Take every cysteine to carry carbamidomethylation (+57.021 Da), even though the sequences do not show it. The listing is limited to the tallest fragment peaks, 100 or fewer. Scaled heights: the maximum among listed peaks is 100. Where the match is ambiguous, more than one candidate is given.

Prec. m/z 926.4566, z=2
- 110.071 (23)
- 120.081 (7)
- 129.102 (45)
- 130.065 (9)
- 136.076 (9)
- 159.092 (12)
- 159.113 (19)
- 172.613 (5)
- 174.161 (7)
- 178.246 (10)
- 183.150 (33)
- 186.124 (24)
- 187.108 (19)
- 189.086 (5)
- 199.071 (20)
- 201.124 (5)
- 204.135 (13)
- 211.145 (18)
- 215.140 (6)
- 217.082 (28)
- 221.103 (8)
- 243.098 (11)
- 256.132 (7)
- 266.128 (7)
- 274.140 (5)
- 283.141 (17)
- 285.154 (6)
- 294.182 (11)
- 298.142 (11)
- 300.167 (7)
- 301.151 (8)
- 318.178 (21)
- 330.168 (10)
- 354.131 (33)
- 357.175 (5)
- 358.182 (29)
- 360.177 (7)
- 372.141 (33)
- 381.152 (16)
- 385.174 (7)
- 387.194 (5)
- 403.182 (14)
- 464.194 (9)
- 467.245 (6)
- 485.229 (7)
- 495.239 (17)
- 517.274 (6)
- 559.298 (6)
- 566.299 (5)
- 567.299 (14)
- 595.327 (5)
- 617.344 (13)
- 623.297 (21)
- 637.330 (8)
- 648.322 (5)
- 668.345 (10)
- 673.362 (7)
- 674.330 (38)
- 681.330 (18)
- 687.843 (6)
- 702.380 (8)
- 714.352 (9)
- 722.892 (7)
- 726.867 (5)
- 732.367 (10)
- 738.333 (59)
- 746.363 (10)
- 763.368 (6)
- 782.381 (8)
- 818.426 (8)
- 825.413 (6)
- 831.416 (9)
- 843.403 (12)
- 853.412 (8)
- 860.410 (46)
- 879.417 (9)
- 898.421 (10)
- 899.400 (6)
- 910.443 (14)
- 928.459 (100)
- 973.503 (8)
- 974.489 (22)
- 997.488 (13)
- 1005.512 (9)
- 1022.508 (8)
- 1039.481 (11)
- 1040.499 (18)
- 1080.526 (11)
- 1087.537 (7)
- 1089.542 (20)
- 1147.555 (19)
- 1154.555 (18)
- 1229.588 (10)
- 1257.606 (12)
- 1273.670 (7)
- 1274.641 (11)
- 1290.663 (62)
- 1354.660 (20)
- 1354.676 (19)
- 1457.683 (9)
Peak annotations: no assignments
Candidate: no confident match
Precursor neutral mass: 1850.899 Da

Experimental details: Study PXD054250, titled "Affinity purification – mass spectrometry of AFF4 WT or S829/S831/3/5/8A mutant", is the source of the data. The biological material was derived from Homo sapiens. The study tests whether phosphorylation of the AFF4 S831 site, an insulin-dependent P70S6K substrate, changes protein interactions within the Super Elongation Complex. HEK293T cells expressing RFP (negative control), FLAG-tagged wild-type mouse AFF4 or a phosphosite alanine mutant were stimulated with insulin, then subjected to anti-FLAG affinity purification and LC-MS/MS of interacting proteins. Sample details: strain: HEK293T; material: cells; treatment: insulin; dose: 100 nM; time: 30 min; extract: anti-FLAG immunoprecipitation. enzyme=trypsin. Recorded on Orbitrap Fusion Lumos. Fragment peaks have been charge-reduced to 1+ wherever their charge could be determined.